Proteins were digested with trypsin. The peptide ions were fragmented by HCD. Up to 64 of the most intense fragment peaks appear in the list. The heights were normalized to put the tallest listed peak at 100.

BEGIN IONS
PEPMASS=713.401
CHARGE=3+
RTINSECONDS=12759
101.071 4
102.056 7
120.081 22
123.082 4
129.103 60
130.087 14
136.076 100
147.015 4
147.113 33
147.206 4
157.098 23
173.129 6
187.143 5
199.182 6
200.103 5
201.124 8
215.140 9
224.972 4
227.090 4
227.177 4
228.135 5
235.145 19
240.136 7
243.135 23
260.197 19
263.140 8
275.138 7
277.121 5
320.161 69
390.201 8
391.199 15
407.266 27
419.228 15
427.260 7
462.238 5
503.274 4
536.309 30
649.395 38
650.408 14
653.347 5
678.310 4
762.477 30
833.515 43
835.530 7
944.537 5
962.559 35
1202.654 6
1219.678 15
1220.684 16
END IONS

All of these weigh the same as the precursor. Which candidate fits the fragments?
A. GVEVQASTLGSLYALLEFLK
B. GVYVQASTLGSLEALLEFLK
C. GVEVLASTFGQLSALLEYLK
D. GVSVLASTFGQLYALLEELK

The peptide is GVYVQASTLGSLEALLEFLK (B).

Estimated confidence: 0.99
Ion assignments:
  136.08 imm(Y)
  320.16 b3
  129.10 a2
  833.52 y7
  649.40 y5
  962.56 y8
  147.11 y1
  762.48 y6
  536.31 y4
  407.27 y3
  243.14 int LE
  157.10 b2
  120.08 imm(F)
  260.20 y2
  235.15 int VY-CO
  419.23 b4
  391.20 int YVQ
  130.09 y1-NH3
  215.14 int TL
  390.20 int LEF
  201.12 int SL
  263.14 int VY
  102.06 imm(E)
  173.13 int SL-CO
  199.18 int LL-CO
  200.10 int QA
  462.24 int YVQA
  228.14 int VQ
  187.14 int TL-CO
  277.12 int EF
  227.18 int LL
  101.07 imm(Q)